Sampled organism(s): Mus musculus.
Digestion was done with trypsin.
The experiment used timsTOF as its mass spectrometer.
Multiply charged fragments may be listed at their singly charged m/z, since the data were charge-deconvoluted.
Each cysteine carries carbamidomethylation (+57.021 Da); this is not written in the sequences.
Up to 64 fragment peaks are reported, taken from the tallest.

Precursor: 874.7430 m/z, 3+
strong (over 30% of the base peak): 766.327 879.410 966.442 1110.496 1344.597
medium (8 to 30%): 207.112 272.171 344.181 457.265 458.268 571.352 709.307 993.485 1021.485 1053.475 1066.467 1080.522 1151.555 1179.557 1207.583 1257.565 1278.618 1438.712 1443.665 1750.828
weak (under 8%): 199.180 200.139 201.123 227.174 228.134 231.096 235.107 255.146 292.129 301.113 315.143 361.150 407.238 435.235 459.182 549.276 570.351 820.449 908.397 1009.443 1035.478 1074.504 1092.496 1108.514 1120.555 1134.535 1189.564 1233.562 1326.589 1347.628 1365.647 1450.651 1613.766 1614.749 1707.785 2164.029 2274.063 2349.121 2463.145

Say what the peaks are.
int QV-CO 200.139, int SL 201.123, int SF-CO 207.112, int QV 228.134, int SF 235.107, y2-NH3 255.146, y2 272.171, int SFG 292.129, int N[Deamidated]GQ 301.113, int QW 315.143, int VHGI 407.238, y3 435.235, b5 459.182, y4 549.276, y5 709.307, y6 766.327, y7 879.410, y8 966.442, b9 1009.443, y9 1053.475, b10 1066.467, y10 1110.496, a11 1151.555, b11 1179.557, y11 1257.565, b12 1278.618, y12-H2O 1326.589, y12 1344.597, b13 1365.647, y13 1443.665, y15 1613.766, y16 1750.828, y19 2164.029, y20-H2O 2274.063, y21 2349.121

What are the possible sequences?
ASN[Deamidated]GQWQVHGIVSFGSSLGCNYPR
Est. probability: 85%
Alternatives: ASNGQ[Deamidated]WQVHGIVSFGSSLGCNYPR (5%)
The site of the modification is ambiguous.

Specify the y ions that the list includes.
y2, y3, y4, y5, y6, y7, y8, y9, y10, y11, y12, y13, y15, y16, y19 and y21.